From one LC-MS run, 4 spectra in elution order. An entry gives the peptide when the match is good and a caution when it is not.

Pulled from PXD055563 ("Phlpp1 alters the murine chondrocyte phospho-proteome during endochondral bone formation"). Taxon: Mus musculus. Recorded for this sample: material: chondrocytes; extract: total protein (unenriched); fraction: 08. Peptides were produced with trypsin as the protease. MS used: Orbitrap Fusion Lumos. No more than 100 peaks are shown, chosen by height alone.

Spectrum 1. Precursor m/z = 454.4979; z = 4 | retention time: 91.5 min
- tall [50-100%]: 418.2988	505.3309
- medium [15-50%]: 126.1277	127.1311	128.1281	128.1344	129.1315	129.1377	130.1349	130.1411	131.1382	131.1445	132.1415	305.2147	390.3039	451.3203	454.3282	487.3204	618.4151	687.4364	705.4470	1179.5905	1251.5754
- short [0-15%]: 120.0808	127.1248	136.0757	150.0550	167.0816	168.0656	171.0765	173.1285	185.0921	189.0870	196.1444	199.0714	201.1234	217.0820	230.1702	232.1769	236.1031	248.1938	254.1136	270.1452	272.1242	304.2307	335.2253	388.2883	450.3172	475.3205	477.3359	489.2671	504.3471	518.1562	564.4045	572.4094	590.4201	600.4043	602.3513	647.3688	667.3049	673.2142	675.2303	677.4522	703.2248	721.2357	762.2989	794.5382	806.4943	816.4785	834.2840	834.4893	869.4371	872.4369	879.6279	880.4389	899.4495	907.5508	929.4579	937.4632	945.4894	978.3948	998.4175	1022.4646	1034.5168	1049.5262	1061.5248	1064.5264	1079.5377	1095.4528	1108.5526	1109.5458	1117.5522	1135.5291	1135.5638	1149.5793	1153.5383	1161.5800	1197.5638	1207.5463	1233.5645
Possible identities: {"(+304.21)-LSISETYDLK(+304.21), carrying a calcium ion in place of two protons (+37.947 Da) at an undetermined site": "highly likely, 90%"}
Interpreted peaks: b2 at 505.3309 | b1 at 418.2988 | tag ion at 305.2147 | y1 at 451.3203 | reporter at 129.1315 | b2-18 at 487.3204 | reporter at 130.1411 | reporter at 132.1415 | b4-18 at 687.4364 | reporter at 131.1445 | reporter at 131.1382 | b3 at 618.4151 | reporter at 128.1281 | reporter at 128.1344 | reporter at 130.1349 | a1 at 390.3039 | reporter at 126.1277 | b4 at 705.4470 | reporter at 129.1377 | reporter at 127.1311 | b8 at 1251.5754 | reporter at 127.1248 | imm. Y at 136.0757 | a3 at 590.4201 | b3-18 at 600.4043 | y2 at 564.4045 | a2 at 477.3359 | internal SE at 217.0820 | y7 at 1197.5638 | internal SE-28 at 189.0870 | b5 at 834.4893 | internal SI-28 at 173.1285 | internal SE-18 at 199.0714 | y4 at 880.4389 | a4 at 677.4522 | b8-18 at 1233.5645 | a5 at 806.4943 | b5-18 at 816.4785 | internal SI at 201.1234

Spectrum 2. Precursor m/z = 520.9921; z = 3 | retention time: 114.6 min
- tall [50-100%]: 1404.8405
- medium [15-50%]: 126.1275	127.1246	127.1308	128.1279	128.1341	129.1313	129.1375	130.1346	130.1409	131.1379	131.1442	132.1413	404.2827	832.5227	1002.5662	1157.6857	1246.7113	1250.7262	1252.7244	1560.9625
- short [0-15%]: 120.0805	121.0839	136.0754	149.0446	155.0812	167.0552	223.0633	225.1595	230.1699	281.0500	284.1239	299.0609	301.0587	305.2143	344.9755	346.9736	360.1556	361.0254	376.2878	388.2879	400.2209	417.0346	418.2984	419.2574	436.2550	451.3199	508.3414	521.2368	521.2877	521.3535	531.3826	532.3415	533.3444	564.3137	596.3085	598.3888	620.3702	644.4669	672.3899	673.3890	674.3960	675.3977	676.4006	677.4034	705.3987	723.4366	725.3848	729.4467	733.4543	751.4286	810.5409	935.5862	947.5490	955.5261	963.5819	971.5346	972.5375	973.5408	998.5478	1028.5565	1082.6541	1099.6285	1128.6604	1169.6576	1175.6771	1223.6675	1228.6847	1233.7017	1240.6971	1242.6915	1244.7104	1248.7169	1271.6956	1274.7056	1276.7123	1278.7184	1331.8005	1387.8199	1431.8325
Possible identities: {"(+304.21)-VPLDVIFK(+304.21), carrying a sodium ion in place of a proton (+21.982 Da) at an undetermined site": "about even, 40%"}
Interpreted peaks: parent at 1560.9625 | reporter at 126.1275 | reporter at 130.1409 | reporter at 130.1346 | reporter at 129.1375 | reporter at 128.1279 | reporter at 129.1313 | y7 at 1157.6857 | reporter at 128.1341 | reporter at 127.1308 | reporter at 132.1413 | reporter at 131.1379 | reporter at 127.1246 | reporter at 131.1442 | b1 at 404.2827 | imm. F at 120.0805 | tag ion at 305.2143 | y1 at 451.3199 | a1 at 376.2878 | b4 at 751.4286 | y4 at 810.5409 | a4 at 723.4366 | y2 at 598.3888 | y5 at 947.5490 | imm. F iso1 at 121.0839 | a6 at 935.5862 | b6 at 963.5819

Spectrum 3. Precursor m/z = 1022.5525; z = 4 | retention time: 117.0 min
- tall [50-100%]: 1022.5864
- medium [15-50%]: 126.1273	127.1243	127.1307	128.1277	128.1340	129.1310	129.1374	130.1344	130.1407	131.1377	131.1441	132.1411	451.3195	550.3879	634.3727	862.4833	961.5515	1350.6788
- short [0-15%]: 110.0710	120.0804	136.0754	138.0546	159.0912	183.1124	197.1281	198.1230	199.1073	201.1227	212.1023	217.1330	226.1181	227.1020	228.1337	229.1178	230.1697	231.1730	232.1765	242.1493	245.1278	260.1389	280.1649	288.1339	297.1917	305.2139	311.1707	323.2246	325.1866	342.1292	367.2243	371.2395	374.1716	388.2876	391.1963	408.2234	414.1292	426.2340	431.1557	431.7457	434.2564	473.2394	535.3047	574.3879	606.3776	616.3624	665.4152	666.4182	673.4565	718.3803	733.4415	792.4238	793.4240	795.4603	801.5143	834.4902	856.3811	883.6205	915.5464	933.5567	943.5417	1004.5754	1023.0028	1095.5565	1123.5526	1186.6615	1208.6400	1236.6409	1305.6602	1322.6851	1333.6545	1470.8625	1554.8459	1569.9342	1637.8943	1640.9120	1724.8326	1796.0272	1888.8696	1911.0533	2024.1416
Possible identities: {"LTRPGSSYFNLNPFEVLQIDPEVTDEEIK(+304.21)K(+304.21)": "highly likely, 90%"}
Interpreted peaks: y1 at 451.3195 | reporter at 130.1407 | reporter at 127.1307 | reporter at 130.1344 | reporter at 128.1277 | reporter at 126.1273 | reporter at 128.1340 | reporter at 129.1374 | reporter at 131.1377 | reporter at 129.1310 | reporter at 127.1243 | reporter at 132.1411 | reporter at 131.1441 | b12 at 1350.6788 | internal PFE at 374.1716 | y10 at 1796.0272 | internal LNP at 325.1866 | tag ion at 305.2139 | a11 at 1208.6400 | y7 at 1470.8625 | a12 at 1322.6851 | imm. F at 120.0804 | b10 at 1123.5526 | y11 at 1911.0533 | b11 at 1236.6409 | y2 at 883.6205 | internal PFEV at 473.2394 | a10 at 1095.5565 | b12-17 at 1333.6545 | b2-18 at 197.1281 | y8 at 1569.9342 | imm. Y at 136.0754 | y12 at 2024.1416 | internal DPE at 342.1292 | b3 at 371.2395

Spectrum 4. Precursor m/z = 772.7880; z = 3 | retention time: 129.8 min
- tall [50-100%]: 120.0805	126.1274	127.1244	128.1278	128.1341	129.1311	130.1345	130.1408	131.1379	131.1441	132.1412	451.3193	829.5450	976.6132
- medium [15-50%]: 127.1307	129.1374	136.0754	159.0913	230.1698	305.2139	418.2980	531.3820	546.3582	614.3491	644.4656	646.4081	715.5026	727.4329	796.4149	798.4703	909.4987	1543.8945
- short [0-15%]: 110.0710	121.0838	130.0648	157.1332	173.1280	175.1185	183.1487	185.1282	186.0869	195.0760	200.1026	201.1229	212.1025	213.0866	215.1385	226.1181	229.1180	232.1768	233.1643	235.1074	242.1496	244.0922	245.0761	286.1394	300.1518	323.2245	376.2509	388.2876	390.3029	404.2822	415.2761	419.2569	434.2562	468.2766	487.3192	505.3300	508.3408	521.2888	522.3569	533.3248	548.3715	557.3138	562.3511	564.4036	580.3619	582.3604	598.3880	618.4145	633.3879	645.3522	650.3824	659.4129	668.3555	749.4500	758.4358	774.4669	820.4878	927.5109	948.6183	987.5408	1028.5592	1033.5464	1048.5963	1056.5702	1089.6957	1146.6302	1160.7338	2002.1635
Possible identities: {"(+304.21)-ILLANFLAQTEALM(+31.99)K(+304.21)": "highly likely, 90%"}
Interpreted peaks: y1 at 451.3193 | imm. F at 120.0805 | b5 at 829.5450 | reporter at 130.1345 | reporter at 132.1412 | reporter at 128.1278 | reporter at 129.1311 | reporter at 128.1341 | reporter at 130.1408 | reporter at 126.1274 | reporter at 131.1379 | b6 at 976.6132 | reporter at 127.1244 | reporter at 131.1441 | reporter at 129.1374 | reporter at 127.1307 | b1 at 418.2980 | b4 at 715.5026 | b3 at 644.4656 | b2 at 531.3820 | y2 at 614.3491 | tag ion at 305.2139 | y5-18 at 909.4987 | y4 at 798.4703 | y3 at 727.4329 | b7 at 1089.6957 | a1 at 390.3029 | y6 at 1028.5592 | b8 at 1160.7338 | a6 at 948.6183 | internal LA-28 at 157.1332 | internal AN at 186.0869 | imm. F iso1 at 121.0838 | y5 at 927.5109 | internal LA at 185.1282 | internal AQ at 200.1026